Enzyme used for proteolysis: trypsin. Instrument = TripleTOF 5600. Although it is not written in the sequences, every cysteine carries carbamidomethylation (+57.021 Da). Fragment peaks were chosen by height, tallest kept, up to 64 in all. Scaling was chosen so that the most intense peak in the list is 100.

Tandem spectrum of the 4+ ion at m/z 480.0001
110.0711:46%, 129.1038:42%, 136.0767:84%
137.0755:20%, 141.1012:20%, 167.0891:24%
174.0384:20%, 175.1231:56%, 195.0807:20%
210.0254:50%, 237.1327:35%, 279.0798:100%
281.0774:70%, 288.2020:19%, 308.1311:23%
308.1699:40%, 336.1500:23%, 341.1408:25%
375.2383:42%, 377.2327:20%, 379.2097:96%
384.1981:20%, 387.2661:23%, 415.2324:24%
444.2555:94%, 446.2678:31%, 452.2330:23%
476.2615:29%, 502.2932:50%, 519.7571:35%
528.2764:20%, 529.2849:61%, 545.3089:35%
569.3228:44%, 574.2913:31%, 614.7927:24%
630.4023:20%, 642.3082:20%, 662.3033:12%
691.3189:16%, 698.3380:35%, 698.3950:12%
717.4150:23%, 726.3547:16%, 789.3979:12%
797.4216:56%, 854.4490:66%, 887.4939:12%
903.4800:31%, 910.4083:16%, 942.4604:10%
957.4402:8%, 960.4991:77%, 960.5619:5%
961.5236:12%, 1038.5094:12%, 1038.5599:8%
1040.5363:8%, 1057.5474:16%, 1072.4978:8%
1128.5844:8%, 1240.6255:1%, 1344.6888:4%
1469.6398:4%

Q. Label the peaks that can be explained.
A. y3+ at 387.27, y4+ at 502.29, y5+ at 630.40, y6+ at 717.42, y8+ at 903.48, y9+ at 960.50, y10+ at 1057.55, y10++ at 529.28, y11+ at 1128.58, y13+ at 1344.69, b2+ at 237.13, b3+ at 308.17, b4+ at 379.21, b5+ at 476.26, b8+ at 789.40, y7-NH3++ at 415.23, y10-NH3+ at 1040.54, y12-NH3+ at 1240.63, int. PGGE at 341.14, H immonium at 110.07

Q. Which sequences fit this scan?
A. VHAAPPSEAPGGESKDIVR, near certain, 99%

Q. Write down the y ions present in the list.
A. y3, y4, y5, y6, y8, y9, y10, y11 and y13.